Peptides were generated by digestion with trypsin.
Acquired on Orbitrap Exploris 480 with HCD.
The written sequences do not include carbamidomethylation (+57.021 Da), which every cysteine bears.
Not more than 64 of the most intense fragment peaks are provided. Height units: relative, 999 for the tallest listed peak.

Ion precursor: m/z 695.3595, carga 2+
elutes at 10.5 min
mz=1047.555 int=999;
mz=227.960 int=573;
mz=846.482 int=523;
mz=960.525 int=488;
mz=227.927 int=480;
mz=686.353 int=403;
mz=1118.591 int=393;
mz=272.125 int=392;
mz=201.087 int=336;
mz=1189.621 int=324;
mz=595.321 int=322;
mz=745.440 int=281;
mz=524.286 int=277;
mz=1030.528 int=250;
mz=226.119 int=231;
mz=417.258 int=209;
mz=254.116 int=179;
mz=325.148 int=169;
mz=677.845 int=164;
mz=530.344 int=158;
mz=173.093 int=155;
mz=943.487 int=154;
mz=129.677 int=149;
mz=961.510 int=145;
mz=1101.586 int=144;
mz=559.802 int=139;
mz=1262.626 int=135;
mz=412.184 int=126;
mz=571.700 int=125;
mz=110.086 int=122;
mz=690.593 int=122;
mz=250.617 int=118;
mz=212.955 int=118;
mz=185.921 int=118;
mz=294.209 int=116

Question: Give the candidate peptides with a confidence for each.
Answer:
- EAAASNTNTLNRK	0.99

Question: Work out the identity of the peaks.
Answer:
- 417.258: y3
- 530.344: y4
- 745.440: y6
- 846.482: y7
- 960.525: y8
- 1047.555: y9
- 524.286: y9²⁺
- 1118.591: y10
- 559.802: y10²⁺
- 1189.621: y11
- 595.321: y11²⁺
- 201.087: b2
- 272.125: b3
- 943.487: y8-NH3
- 1030.528: y9-NH3
- 254.116: b3-H2O
- 325.148: b4-H2O
- 412.184: b5-H2O
- 173.093: a2
- 686.353: prec-H2O²⁺

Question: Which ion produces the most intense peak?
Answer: The signal at m/z 1047.555 corresponds to y9, namely the last 9 residues (SNTNTLNRK), charge 1+.

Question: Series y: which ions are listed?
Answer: y3, y4, y6, y7, y8, y9, y10 and y11.